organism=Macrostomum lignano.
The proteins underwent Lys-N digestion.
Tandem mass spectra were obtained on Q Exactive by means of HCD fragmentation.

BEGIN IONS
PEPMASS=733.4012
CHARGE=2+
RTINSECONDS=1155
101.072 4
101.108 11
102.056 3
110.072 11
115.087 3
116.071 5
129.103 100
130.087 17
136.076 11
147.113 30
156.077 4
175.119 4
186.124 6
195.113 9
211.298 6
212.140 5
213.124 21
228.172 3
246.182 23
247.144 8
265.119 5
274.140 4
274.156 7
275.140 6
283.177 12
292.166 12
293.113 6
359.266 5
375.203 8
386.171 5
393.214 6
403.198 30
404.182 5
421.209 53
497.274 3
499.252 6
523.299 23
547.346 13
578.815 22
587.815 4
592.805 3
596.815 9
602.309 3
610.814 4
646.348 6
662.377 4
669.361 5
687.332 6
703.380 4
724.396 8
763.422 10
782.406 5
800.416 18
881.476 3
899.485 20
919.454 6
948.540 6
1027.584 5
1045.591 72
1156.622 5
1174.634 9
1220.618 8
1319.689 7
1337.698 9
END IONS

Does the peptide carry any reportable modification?
None.

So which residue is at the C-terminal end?
Lysine, i.e. K.

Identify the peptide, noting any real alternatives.
* KYEPGKTDSTLVK	0.99

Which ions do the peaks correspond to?
101.108 a1 | 102.056 imm E | 129.103 y1-H2O | 130.087 y1-NH3 | 136.076 imm Y | 147.113 y1 | 186.124 int(GK) | 228.172 y2-H2O | 246.182 y2 | 265.119 int(YE-CO) | 274.156 b2-H2O | 275.140 b2-NH3 | 283.177 int(PGK) | 292.166 b2 | 293.113 int(YE) | 359.266 y3 | 393.214 a3 | 403.198 b3-H2O | 404.182 b3-NH3 | 421.209 b3 | 499.252 int(PGKTD) | 523.299 y10²⁺ | 547.346 y5 | 578.815 y11-H2O²⁺ | 587.815 y11²⁺ | 610.814 b11²⁺ | 662.377 y6 | 703.380 b6 | 724.396 parent-H2O²⁺ | 763.422 y7 | 919.454 b8 | 948.540 y9 | 1027.584 y10-H2O | 1045.591 y10 | 1156.622 y11-H2O | 1174.634 y11 | 1220.618 b11 | 1319.689 b12 | 1337.698 y12

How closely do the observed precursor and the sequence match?
A theoretical m/z of 733.3985 puts the error at +3.7 ppm.

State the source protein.
Uncharacterized protein (BOX15_Mlig012955g1, A0A267FZR0), residues 34 to 46 (other genes whose proteins hold it: 1).

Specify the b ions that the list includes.
b2, b3, b6, b8, b11 and b12.